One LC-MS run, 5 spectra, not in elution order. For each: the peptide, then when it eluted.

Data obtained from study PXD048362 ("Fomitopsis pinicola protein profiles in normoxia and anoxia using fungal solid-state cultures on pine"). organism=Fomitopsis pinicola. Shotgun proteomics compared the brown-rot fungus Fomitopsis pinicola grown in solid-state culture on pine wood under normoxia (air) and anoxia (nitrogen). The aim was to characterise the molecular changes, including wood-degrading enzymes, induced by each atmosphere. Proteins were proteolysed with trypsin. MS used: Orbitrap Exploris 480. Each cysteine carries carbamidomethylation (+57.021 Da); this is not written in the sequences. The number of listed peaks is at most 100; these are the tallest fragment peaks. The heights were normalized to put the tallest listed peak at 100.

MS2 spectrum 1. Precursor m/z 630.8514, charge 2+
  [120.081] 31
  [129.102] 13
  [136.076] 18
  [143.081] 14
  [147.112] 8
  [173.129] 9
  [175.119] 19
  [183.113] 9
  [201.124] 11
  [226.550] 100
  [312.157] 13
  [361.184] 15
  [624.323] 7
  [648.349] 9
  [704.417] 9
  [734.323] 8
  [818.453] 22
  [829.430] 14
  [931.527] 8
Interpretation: LSELNAYVPVR
Conf.: secure, 99%
What each peak is:
175.119  y1
704.417  y6
818.453  y7
931.527  y8
201.124  b2
183.113  b2-18
312.157  b3-18
173.129  a2
136.076  immonium Y
RT (min): 58.2

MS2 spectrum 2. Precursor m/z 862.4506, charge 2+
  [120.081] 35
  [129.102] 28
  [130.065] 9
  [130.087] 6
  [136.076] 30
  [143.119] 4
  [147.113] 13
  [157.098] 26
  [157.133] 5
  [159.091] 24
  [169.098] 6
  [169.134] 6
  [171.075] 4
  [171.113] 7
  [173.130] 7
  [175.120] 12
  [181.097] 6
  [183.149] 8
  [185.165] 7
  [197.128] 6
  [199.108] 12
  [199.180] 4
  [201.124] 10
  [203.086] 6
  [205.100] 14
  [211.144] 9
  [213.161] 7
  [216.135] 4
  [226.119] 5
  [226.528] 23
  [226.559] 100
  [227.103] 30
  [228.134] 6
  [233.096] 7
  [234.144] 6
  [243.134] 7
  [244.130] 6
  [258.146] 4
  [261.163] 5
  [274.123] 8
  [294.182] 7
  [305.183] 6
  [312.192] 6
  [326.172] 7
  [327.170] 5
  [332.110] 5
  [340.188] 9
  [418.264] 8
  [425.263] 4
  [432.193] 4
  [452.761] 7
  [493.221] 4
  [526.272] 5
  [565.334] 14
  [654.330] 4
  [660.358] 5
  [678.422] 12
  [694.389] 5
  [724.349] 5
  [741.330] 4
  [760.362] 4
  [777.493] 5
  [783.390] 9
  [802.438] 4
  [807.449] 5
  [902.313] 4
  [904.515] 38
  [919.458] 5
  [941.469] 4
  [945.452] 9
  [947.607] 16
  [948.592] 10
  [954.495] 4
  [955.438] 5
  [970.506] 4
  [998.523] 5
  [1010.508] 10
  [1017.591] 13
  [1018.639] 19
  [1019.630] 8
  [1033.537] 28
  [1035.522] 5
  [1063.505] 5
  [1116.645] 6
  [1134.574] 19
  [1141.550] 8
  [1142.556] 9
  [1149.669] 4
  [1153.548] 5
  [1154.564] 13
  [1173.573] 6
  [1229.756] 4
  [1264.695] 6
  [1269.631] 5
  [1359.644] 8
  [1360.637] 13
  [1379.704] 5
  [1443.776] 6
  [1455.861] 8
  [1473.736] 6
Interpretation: VGSTDDMAGLVIFLASK
Conf.: secure, 99%
What each peak is:
147.113  y1
234.144  y2
305.183  y3
418.264  y4
565.334  y5
678.422  y6
777.493  y7
947.607  y9
1018.639  y10
1149.669  y11
1264.695  y12
1379.704  y13
157.098  b2
244.130  b3
130.087  y1-17
226.119  b3-18
327.170  b4-18
1141.550  b12-18
129.102  a2
216.135  a3
332.110  TDD internal
120.081  immonium F
1142.556  b12-18 iso1
RT (min): 98.6

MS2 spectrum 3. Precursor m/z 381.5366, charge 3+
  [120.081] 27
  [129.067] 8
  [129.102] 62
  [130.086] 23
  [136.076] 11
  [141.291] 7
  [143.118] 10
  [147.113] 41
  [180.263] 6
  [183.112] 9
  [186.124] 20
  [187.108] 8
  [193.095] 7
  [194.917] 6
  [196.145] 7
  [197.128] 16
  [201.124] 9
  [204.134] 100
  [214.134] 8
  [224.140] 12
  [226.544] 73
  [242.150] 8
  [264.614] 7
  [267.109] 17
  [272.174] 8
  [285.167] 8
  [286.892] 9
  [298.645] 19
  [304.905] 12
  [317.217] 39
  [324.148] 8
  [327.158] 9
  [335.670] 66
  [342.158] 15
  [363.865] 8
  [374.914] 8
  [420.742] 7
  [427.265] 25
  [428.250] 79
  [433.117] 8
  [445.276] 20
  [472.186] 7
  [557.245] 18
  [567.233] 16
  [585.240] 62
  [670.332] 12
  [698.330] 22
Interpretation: GFHEGGIQIGK
Conf.: secure, 99%
What each peak is:
147.113  y1
204.134  y2
317.217  y3
445.276  y4
342.158  b3
264.614  b5^2+
585.240  b6
698.330  b7
129.102  y1-18
130.086  y1-17
186.124  y2-18
187.108  y2-17
427.265  y4-18
428.250  y4-17
324.148  b3-18
567.233  b6-18
557.245  a6
670.332  a7
242.150  IQ internal
267.109  HE internal
120.081  immonium F
RT (min): 29.2

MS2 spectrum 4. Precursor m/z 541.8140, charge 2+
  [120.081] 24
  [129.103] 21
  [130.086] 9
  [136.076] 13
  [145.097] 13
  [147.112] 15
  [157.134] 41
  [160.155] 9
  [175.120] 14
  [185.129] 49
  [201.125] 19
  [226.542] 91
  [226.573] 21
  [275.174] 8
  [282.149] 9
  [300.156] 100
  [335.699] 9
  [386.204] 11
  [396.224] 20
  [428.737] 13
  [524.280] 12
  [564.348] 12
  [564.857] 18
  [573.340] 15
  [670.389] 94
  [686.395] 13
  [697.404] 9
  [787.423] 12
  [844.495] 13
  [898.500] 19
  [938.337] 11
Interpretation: LADLPGLQQK
Conf.: secure, 99%
What each peak is:
147.112  y1
275.174  y2
573.340  y5
670.389  y6
335.699  y6^2+
898.500  y8
185.129  b2
300.156  b3
129.103  y1-18
130.086  y1-17
386.204  y3-17
282.149  b3-18
157.134  a2
396.224  PGLQ internal
524.280  PGLQQ internal
RT (min): 46.9

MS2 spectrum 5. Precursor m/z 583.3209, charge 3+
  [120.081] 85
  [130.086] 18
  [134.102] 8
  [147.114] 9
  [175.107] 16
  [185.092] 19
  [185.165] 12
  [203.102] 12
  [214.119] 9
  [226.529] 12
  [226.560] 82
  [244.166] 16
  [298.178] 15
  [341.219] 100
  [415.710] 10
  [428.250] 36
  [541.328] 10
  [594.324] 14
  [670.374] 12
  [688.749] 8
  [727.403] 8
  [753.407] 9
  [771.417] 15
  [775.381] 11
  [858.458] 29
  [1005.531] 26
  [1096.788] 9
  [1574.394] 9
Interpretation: TTLVNTLFSTELSPPK
Conf.: secure, 99%
What each peak is:
147.114  y1
244.166  y2
341.219  y3
428.250  y4
541.328  y5
670.374  y6
771.417  y7
858.458  y8
1005.531  y9
203.102  b2
130.086  y1-17
753.407  y7-18
185.092  b2-18
298.178  b3-18
175.107  a2
214.119  VN internal
120.081  immonium F
RT (min): 85.6